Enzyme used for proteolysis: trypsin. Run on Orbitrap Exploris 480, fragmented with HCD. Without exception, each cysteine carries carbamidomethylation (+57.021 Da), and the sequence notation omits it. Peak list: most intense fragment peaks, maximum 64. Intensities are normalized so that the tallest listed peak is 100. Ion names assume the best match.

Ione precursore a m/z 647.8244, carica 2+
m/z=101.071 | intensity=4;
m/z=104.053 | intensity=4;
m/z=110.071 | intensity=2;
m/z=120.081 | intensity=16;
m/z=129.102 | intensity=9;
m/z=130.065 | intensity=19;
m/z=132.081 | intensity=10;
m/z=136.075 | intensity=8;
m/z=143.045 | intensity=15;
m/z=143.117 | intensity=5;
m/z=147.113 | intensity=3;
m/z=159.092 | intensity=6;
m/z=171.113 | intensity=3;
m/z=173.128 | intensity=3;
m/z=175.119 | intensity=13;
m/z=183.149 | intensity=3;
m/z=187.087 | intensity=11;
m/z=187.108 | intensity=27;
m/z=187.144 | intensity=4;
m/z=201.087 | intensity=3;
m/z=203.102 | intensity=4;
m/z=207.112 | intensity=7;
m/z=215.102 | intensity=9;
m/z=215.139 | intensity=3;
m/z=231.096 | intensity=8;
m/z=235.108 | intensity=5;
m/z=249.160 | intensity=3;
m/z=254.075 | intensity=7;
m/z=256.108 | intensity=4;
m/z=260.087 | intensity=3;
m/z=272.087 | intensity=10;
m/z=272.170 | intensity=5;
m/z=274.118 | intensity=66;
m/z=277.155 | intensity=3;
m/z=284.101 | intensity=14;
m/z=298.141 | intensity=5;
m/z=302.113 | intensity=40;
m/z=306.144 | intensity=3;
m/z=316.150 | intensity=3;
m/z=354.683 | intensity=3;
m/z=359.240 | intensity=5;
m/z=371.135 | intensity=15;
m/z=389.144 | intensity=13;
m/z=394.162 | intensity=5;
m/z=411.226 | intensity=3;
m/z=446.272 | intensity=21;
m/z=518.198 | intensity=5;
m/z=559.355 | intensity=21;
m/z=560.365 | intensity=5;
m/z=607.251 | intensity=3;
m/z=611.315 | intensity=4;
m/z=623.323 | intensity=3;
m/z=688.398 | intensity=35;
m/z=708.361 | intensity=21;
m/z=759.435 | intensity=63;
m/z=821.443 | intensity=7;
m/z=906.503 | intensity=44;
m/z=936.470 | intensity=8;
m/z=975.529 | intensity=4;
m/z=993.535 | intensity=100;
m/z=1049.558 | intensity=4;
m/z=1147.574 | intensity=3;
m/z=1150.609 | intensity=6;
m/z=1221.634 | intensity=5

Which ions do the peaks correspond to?
- 120.081: imm(F)
- 159.092: imm(W)
- 175.119: y1
- 201.087: int. AE
- 207.112: int. SF-CO
- 235.108: int. SF
- 274.118: a2
- 284.101: b2-H2O
- 302.113: b2
- 306.144: int. SFA
- 359.240: y3
- 371.135: b3-H2O
- 389.144: b3
- 446.272: y4
- 518.198: b4-H2O
- 559.355: y5
- 607.251: b5
- 688.398: y6
- 759.435: y7
- 906.503: y8
- 975.529: y9-H2O
- 993.535: y9

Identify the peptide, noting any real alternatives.
  DWSFAEISALR	firm, 99%
Looks chimeric with: DVTEYLATLDLPAHMPR (3+, m/z 648.00): b2 215.102, y2 272.170, b3 316.150, y6 708.361, y7 821.443, y8 936.470, y9 1049.558, y10 1150.609, y11 1221.634